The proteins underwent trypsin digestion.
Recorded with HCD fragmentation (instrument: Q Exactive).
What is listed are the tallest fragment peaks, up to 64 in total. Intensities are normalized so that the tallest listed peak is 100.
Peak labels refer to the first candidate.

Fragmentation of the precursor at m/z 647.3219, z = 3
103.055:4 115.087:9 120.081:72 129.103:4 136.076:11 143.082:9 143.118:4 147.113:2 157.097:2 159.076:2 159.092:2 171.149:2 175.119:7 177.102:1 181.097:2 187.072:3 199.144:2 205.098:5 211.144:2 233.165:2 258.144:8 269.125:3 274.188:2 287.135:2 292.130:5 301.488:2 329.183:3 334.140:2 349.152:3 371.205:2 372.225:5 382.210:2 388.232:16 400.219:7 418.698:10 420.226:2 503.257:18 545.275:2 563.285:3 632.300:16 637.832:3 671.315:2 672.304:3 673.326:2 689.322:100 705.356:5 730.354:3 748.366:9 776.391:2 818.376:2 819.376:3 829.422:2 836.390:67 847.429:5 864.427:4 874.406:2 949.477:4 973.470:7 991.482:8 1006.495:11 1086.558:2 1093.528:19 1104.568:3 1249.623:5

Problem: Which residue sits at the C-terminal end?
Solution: Arginine, symbol R.

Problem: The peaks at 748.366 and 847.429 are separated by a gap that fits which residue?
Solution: The interval measures 99.063 and matches valine (V), residue mass 99.068.

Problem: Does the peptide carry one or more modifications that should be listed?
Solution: No modifications to list.

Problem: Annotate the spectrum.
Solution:
| m/z | ion |
|---|---|
| 175.12 | y1 +R |
| 274.19 | y2 +V |
| 388.23 | y3 +N |
| 503.26 | y4 +D |
| 632.30 | y5 +E |
| 689.32 | y6 +G |
| 836.39 | y7 +F |
| 418.70 | y7^2+ |
| 949.48 | y8 +L |
| 1006.50 | y9 +G |
| 1093.53 | y10 +S |
| 1249.62 | y12 +GV |
| 143.08 | b2 +AA |
| 287.14 | b4 +SG |
| 400.22 | b5 +L |
| 563.29 | b6 +Y |
| 748.37 | b8 +QG |
| 847.43 | b9 +V |
| 991.48 | b11 +SG |
| 1104.57 | b12 +L |
| 371.21 | y3-17 |
| 671.32 | y6-18 |
| 818.38 | y7-18 |
| 269.13 | b4-18 |
| 382.21 | b5-18 |
| 545.28 | b6-18 |
| 673.33 | b7-18 |
| 730.35 | b8-18 |
| 829.42 | b9-18 |
| 973.47 | b11-18 |
| 1086.56 | b12-18 |
| 115.09 | a2 |
| 372.23 | a5 |
| 129.10 | int. GV-28 |
| 157.10 | int. GV |
| 159.08 | int. AS |
| 177.10 | int. FG-28 |
| 187.07 | int. GE |
| 205.10 | int. FG |
| 258.14 | int. SGL |
| 292.13 | int. YQ |
| 329.18 | int. ASGL |
| 334.14 | int. FGE |
| 349.15 | int. YQG |
| 120.08 | immonium F |
| 136.08 | immonium Y |

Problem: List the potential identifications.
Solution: AASGLYQGVSGLFGEDNVR
Assignment confidence: confident
Other candidates: n/a

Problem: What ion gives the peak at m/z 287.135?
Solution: m/z: 287.135 | Ion: b4 | Description: the first 4 residues (AASG), charge 1+

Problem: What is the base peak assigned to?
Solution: Ion: y6. m/z: 689.322. Corresponds to the last 6 residues (GEDNVR), charge 1+.

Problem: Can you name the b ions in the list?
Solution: b2, b4, b5, b6, b8, b9, b11 and b12.